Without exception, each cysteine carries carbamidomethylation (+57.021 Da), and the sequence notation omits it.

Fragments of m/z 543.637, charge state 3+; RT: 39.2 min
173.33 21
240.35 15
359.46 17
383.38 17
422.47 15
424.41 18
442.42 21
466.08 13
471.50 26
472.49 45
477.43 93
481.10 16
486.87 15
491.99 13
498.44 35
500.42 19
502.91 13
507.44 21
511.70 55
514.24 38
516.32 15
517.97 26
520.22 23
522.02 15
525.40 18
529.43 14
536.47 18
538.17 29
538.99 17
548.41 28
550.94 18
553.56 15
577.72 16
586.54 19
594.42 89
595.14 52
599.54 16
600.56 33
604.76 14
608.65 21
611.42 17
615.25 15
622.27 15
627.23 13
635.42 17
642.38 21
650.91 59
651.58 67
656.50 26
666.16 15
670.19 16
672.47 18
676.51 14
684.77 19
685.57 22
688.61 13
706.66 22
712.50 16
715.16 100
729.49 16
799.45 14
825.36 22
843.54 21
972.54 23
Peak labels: 359.46 is y3+ +LAR, 472.49 is y4+ +L, 600.56 is y5+ +K, 729.49 is y6+ +E, 843.54 is y7+ +N, 422.47 is y7++, 486.87 is y8++ +E, 550.94 is y9++ +Q, 594.42 is y10++ +S, 650.91 is y11++ +L, 715.16 is y12++ +K, 477.43 is y12+++, 442.42 is b4+, 529.43 is b5+ +S, 424.41 is b4-H2O+ or b11+++
Candidates:
1. AEKLSQENEKLLAR	very high
Modified residues: none | Calculated mass: 1627.8893 Da | Taxon: Pogona vitticeps | Order not shown by the fragments: A1-E2, L12-R14

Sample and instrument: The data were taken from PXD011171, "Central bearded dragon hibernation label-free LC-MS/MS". The sample was sourced from Pogona vitticeps. Protease for the digest: trypsin. Run on Orbitrap Fusion Lumos. Fragments were measured at unit resolution, so match them within 0.5 m/z.